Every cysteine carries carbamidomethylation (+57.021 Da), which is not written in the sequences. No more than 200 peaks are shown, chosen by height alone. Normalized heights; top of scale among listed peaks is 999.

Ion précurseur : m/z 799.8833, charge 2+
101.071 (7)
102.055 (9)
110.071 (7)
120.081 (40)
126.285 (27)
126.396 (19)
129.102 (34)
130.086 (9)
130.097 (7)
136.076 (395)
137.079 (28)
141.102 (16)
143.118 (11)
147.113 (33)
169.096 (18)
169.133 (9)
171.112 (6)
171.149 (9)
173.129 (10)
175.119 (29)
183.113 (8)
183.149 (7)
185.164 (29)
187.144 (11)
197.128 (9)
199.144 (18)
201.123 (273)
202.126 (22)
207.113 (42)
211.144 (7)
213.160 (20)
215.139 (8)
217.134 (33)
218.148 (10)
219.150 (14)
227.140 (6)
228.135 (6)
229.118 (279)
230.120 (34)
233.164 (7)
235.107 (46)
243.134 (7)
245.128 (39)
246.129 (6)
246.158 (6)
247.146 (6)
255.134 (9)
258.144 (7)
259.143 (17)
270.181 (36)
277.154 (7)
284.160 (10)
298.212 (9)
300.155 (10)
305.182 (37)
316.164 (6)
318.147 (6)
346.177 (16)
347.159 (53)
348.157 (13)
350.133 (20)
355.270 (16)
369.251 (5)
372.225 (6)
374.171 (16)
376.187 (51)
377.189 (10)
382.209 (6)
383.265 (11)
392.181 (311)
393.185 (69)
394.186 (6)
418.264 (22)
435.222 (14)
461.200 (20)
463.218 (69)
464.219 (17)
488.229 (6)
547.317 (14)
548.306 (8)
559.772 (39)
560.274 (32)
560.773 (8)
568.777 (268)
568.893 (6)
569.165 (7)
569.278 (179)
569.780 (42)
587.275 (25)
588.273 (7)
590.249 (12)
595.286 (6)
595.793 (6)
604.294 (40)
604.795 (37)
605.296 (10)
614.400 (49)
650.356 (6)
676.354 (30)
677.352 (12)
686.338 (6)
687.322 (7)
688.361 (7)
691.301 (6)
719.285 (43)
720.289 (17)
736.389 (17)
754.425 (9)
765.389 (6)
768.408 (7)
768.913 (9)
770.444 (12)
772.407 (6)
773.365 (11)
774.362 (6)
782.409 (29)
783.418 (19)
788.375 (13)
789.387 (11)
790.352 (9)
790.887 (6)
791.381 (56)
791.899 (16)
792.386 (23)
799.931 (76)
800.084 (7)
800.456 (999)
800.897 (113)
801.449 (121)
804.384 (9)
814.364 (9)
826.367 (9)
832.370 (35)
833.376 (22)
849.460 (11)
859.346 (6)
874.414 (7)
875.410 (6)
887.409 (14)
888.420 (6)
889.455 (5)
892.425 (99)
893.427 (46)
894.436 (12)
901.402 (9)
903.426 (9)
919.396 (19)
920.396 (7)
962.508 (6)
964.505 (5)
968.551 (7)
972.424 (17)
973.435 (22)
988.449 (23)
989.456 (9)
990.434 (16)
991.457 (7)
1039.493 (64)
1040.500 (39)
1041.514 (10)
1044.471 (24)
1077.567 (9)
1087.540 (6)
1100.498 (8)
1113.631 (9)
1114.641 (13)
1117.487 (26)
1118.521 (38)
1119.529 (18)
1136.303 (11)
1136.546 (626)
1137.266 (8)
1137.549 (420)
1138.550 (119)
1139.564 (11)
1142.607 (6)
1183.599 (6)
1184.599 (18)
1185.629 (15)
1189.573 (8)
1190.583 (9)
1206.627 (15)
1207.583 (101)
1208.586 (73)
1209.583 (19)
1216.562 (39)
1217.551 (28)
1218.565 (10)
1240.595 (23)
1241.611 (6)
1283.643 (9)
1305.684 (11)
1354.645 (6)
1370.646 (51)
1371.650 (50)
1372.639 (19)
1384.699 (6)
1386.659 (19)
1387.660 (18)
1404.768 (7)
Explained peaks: y1+ +K 147.113, y2+ +A 218.148, y3+ +S 305.182, y4+ +I 418.264, y6+ +EE 676.354, y7+ +D 791.381, y8+ +T 892.425, y9+ +F 1039.493, y10+ +P 1136.546, y10++ 568.777, y11+ +A 1207.583, y11++ 604.294, y12+ +Y 1370.646, b2+ +DI 229.118, b3+ +Y 392.181, b4+ +A 463.218, y1-H2O+ 129.102, y1-NH3+ 130.086, y7-H2O+ 773.365, y8-H2O+ 874.414, y10-H2O++ 559.772, y11-H2O+ 1189.573, y11-H2O++ 595.286, b3-H2O+ 374.171, a2+ 201.123, a4+ 435.222, int AP-CO 141.102, int AP 169.096, int YA-CO 207.113, int EI-CO 215.139, int PF-CO 217.134, int YA 235.107, int EI 243.134, int PF 245.128, int IY 277.154, int APF 316.164, int PFT 346.177, int PFTD 461.200, int PFTDE 590.249, int PFTDEE 719.285, imm(E) 102.055, imm(F) 120.081, imm(Y) 136.076, imm(Y) iso1 137.079, a2+ iso1 202.126, b2+ iso1 230.120, int PF iso1 246.129, b3+ iso1 393.185, b3+ iso2 394.186, b4+ iso1 464.219, y10-H2O++ iso1 560.274, y10-H2O++ iso2 560.773, y10++ iso1 569.278, y10++ iso2 569.780, y11-H2O++ iso1 595.793, y11++ iso1 604.795, y11++ iso2 605.296, y6+ iso1 677.352, int PFTDEE iso1 720.289, y7-H2O+ iso1 774.362, y7+ iso1 792.386, y8-H2O+ iso1 875.410, y8+ iso1 893.427, y8+ iso2 894.436, y9+ iso1 1040.500, y10+ iso1 1137.549, y10+ iso2 1138.550, y11-H2O+ iso1 1190.583, y11+ iso1 1208.586, y11+ iso2 1209.583, y12+ iso1 1371.650
Proposed peptide: DIYAPFTDEEISAK [very strong, 99%]
Modified residues: none | Molecular formula: C72H107N15O26 | Share of listed intensity explained: 61% | Neutral mass: 1597.752 Da | Residues whose order the peaks leave open: D1-I2

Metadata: Proteolysis: trypsin. The peptide ions were fragmented by HCD; the mass spectrometer was Orbitrap Exploris 480.